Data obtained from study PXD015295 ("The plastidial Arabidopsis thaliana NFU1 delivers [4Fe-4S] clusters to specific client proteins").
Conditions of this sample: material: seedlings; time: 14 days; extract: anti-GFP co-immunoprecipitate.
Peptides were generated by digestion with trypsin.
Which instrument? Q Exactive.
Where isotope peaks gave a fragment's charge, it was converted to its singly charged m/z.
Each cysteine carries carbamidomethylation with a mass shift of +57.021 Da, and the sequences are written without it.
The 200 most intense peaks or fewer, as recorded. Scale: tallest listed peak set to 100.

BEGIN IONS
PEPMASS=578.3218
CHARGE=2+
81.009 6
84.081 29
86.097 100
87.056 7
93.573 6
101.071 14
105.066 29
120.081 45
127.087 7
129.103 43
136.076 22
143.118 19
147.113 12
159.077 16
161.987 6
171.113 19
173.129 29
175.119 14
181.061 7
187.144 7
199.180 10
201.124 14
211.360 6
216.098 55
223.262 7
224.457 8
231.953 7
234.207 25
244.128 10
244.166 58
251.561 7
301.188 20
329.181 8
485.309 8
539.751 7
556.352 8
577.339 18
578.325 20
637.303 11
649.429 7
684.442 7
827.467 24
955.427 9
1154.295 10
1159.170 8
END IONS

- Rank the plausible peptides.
  TGGLGDVAGALPK
Chance of being right: 99%

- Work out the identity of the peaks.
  [(84.081, "immonium K-NH3"), (86.097, "immonium L/I"), (129.103, "y1-H2O+"), (147.113, "y1+"), (159.077, "b2+"), (216.098, "b3+"), (244.166, "y2+"), (301.188, "a4+"), (329.181, "b4+"), (485.309, "y5+"), (556.352, "y6+"), (578.325, "precursor++"), (827.467, "y9+")]